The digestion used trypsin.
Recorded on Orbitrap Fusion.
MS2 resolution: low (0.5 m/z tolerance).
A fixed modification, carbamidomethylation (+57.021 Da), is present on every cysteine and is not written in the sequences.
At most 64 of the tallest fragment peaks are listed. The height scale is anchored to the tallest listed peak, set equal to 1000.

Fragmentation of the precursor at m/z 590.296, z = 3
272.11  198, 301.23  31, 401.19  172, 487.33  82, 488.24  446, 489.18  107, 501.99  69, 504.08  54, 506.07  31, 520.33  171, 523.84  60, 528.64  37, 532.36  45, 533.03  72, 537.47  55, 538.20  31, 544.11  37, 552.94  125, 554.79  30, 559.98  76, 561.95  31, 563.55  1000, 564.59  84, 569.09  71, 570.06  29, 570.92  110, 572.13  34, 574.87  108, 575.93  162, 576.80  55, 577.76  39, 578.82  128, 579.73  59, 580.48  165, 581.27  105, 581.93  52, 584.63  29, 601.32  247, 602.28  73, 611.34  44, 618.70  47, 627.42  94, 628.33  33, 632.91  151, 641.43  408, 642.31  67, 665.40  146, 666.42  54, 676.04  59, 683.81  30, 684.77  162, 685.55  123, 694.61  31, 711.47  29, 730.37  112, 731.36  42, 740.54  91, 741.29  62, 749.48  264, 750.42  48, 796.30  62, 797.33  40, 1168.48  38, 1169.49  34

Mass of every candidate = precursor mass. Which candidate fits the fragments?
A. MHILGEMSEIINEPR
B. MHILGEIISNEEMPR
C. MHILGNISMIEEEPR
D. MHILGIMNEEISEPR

MHILGIMNEEISEPR (D).

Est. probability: 0.99
Peak assignments:
| m/z | ion |
|---|---|
| 272.11 | y2 |
| 301.23 | y5²⁺ |
| 401.19 | y3 |
| 487.33 | y8²⁺ |
| 488.24 | y4 |
| 489.18 | y4 13C |
| 520.33 | b9²⁺ |
| 552.94 | y9²⁺ |
| 575.93 | b10-H2O²⁺ |
| 601.32 | y5 |
| 602.28 | y5 13C |
| 641.43 | b11²⁺ |
| 665.40 | b6 |
| 666.42 | b6 13C |
| 684.77 | b12²⁺ |
| 730.37 | y6 |
| 731.36 | y6 13C |
| 740.54 | b13-H2O²⁺ |
| 749.48 | b13²⁺ |
| 1168.48 | b10 |
| 1169.49 | b10 13C |